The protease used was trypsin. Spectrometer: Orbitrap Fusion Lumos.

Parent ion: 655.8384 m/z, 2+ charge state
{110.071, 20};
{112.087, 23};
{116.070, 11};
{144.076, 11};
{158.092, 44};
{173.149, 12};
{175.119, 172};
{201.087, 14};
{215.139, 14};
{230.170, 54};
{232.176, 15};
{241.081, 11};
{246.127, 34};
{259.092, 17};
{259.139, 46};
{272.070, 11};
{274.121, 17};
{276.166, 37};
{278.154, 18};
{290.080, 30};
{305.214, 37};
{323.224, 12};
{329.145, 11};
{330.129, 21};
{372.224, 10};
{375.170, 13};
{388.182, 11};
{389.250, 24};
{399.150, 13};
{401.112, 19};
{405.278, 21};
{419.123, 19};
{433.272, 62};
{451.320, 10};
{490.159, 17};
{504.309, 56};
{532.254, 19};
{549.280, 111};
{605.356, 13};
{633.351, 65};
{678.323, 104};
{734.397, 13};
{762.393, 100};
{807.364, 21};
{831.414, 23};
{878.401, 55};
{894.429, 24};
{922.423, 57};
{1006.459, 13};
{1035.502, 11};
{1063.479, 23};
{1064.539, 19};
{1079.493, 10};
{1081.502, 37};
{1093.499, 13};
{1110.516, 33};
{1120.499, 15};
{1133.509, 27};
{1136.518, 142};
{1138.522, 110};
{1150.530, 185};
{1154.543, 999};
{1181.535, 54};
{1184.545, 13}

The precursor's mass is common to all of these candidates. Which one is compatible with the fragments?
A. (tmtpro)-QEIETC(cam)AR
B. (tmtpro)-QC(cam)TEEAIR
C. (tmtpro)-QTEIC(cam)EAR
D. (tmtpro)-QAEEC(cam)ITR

(tmtpro)-QAEEC(cam)ITR, option D. In terms of matched b and y ions, the counts are 3 for A, 3 for B, 3 for C and 13 for D.

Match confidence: firm, 99%
Fragment ions: 175.119 is y1, 276.166 is y2, 389.250 is y3, 549.280 is y4, 678.323 is y5, 807.364 is y6, 878.401 is y7, 433.272 is b1, 504.309 is b2, 633.351 is b3, 762.393 is b4, 922.423 is b5, 1035.502 is b6, 158.092 is y1-NH3, 259.139 is y2-NH3, 372.224 is y3-NH3, 532.254 is y4-NH3, 405.278 is a1, 605.356 is a3, 734.397 is a4, 894.429 is a5, 330.129 is internal AEE, 375.170 is internal C(cam)IT, 401.112 is internal EEC(cam)-H2O, 419.123 is internal EEC(cam), 490.159 is internal AEEC(cam), 112.087 is imm. R-NH3, 305.214 is intact tag